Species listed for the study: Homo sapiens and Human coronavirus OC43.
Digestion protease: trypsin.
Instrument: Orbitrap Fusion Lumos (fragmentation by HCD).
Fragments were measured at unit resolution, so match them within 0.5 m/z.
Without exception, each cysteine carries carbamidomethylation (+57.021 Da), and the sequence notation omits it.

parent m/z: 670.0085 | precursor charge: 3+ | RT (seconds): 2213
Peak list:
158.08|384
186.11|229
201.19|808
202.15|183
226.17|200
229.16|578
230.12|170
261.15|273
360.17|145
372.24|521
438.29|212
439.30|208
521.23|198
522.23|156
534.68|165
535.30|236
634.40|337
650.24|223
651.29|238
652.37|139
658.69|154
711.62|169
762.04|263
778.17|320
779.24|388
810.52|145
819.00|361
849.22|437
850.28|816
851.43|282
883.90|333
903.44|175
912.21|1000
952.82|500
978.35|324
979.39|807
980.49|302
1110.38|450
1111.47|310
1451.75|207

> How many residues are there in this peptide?
Its length is 17 residues.

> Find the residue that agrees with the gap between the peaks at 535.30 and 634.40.
The spacing comes out at 99.10. That corresponds to valine (V), residue mass 99.07.

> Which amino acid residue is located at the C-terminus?
It is lysine (K).

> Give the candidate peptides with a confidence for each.
#1 NAGENTFLREEIVYPQK	99%

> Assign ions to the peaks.
a2	158.08
b2	186.11
b3-17	226.17
y3	372.24
y4	535.30
y5	634.40
y11(2+)	711.62
y12(2+)	762.04
y13(2+) or b14(2+)	819.00
y14(2+)	883.90
y15-17(2+) or y15-18(2+)	903.44
y15(2+)	912.21

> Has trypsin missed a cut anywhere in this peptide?
1; cleavage was missed after R9.

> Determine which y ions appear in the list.
y3, y4, y5, y11, y12, y14 and y15.

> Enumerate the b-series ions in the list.
b2.